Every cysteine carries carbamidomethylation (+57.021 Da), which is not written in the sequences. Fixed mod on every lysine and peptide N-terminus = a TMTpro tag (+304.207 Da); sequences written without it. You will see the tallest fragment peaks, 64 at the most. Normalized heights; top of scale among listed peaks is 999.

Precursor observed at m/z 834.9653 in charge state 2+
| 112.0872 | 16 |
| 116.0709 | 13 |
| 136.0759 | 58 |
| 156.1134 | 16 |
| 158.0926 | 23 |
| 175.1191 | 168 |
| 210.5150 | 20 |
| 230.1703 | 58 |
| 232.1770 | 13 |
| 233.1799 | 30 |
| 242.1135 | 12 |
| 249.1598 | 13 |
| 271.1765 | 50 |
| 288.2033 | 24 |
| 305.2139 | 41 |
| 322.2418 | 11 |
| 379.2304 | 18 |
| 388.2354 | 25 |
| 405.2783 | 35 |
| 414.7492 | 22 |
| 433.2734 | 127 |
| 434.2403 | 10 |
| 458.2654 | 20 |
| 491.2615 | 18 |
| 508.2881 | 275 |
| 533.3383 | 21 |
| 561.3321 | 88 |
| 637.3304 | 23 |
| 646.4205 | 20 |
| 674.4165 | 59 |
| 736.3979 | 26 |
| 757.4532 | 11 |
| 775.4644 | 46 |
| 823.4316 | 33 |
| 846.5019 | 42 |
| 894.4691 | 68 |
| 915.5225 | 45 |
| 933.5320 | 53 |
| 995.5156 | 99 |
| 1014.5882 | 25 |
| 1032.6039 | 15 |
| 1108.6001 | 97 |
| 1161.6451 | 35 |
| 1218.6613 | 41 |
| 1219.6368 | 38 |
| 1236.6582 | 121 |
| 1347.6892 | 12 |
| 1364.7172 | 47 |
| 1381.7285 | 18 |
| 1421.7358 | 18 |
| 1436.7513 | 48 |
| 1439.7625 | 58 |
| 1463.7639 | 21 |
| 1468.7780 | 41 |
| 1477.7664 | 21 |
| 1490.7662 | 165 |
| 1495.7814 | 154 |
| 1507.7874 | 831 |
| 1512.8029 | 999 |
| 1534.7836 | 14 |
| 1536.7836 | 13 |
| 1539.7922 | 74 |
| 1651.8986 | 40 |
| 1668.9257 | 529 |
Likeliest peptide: QQLTASVEGYLR, probability 99%
Elemental formula: C67[13C]7H122N18[15N]2O23
Matched intensity: 46%
Bonds covered: 11 of 11
Protein match: Coiled-coil domain-containing protein 141 (CCDC141, Q6ZP82)
Species: Homo sapiens
Order not shown by the fragments: none
Assigned peaks:
112.0872 → imm. R-NH3
136.0759 → imm. Y
158.0926 → y1-NH3
175.1191 → y1
271.1765 → y2-NH3
288.2033 → y2
305.2139 → intact tag
405.2783 → a1
433.2734 → b1
434.2403 → y3-NH3
491.2615 → y4-NH3
508.2881 → y4
533.3383 → a2
561.3321 → b2
637.3304 → y5
646.4205 → a3
674.4165 → b3
736.3979 → y6
757.4532 → b4-H2O
775.4644 → b4
823.4316 → y7
846.5019 → b5
894.4691 → y8
915.5225 → b6-H2O
933.5320 → b6
995.5156 → y9
1014.5882 → b7-H2O
1032.6039 → b7
1108.6001 → y10
1161.6451 → b8
1218.6613 → b9
1219.6368 → y11-NH3
1236.6582 → y11
1381.7285 → b10
1668.9257 → parent

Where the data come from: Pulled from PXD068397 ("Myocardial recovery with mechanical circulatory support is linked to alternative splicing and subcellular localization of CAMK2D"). The sample was taken from Homo sapiens. Peptides were produced with trypsin as the protease. Data were collected on Q Exactive HF-X. Fragment m/z values are singly charged equivalents where a charge could be assigned, and as recorded otherwise.